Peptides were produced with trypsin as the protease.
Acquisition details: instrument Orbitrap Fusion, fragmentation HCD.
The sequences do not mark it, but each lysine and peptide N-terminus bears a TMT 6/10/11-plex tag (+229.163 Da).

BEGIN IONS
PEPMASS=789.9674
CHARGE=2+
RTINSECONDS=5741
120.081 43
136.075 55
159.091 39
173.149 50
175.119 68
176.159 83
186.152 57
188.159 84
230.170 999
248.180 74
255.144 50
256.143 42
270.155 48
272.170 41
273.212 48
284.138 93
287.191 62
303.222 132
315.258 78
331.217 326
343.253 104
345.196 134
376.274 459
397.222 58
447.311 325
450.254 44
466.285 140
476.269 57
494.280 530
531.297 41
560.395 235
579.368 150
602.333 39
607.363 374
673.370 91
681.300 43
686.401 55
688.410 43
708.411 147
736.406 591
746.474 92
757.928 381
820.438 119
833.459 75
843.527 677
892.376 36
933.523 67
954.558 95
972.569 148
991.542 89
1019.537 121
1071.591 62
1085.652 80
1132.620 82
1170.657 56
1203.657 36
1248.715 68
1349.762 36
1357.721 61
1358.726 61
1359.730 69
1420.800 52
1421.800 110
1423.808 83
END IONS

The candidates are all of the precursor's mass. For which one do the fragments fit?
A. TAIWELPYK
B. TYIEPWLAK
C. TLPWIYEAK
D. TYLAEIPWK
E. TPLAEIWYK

Select B (TYIEPWLAK).

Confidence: 0.99
Ions assigned:
376.274  y1 +K
447.311  y2 +A
560.395  y3 +L
746.474  y4 +W
843.527  y5 +P
972.569  y6 +E
1085.652  y7 +I
1248.715  y8 +Y
331.217  b1 +T
494.280  b2 +Y
607.363  b3 +I
736.406  b4 +E
833.459  b5 +P
1019.537  b6 +W
1132.620  b7 +L
1203.657  b8 +A
954.558  y6-H2O
476.269  b2-H2O
303.222  a1
466.285  a2
579.368  a3
708.411  a4
991.542  a6
256.143  int(PW-CO)
284.138  int(PW)
397.222  int(PWL)
136.075  imm Y
159.091  imm W
230.170  tag ion